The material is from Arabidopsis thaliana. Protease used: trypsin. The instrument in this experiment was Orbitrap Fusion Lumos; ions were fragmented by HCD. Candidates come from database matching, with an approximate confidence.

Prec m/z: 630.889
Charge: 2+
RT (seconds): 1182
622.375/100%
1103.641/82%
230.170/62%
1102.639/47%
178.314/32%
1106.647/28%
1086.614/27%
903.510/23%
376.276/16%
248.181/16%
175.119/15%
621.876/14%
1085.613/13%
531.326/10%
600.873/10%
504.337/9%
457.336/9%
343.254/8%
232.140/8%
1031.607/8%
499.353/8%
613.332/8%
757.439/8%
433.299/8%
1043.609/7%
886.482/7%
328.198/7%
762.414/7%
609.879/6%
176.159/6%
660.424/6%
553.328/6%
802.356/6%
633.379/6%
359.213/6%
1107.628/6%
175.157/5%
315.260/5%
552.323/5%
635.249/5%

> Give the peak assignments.
ion	m/z
y1 +K(tmt)	376.276
y2 +G	433.299
y3 +A	504.337
y4 +E	633.379
y5 +E	762.414
b1 +(tmt)-I	343.254
b2 +R	499.353
b4 +EE	757.439
a1	315.260
p-H2O++	621.876
p-NH3++	622.375
tag ion	230.170

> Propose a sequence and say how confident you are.
(tmt)-IREEAGK(tmt)
Certainty: confident, 99%

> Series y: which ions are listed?
y1, y2, y3, y4 and y5.

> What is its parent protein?
Xyloglucan 6-xylosyltransferase 1 (XXT1, Q9LZJ3), residues 296 to 302; the same sequence is also encoded elsewhere (other genes: 8).